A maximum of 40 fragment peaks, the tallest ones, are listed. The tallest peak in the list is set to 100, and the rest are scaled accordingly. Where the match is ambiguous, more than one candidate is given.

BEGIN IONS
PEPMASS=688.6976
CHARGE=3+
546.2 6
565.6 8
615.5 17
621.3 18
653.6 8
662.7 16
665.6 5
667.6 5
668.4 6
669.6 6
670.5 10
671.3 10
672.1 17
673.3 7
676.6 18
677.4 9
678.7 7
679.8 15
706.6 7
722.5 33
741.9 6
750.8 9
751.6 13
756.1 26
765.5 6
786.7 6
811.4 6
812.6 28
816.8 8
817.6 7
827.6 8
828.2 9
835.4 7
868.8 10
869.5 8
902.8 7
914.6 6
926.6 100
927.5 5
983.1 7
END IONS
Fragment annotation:
| m/z | ion |
|---|---|
| 621.3 | y6 |
| 835.4 | y8 |
| 615.5 | b12++ |
| 672.1 | b13++ |
| 722.5 | y7 or b14++ |
| 750.8 | b15++ or y15-H2O++ |
Top hit: FANNVGIDSVLVLTGANTMK - 0.60 or none of these - 0.40
Neutral mass: 2063.071 Da

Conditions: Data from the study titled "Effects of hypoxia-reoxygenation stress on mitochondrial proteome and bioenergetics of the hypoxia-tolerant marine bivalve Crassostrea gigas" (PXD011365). Source organism: Magallana gigas. Sample details: material: gill mitochondria; extract: phosphoprotein-enriched mitochondrial proteins. Proteins were digested with trypsin. Fragment tolerance: 0.5 m/z.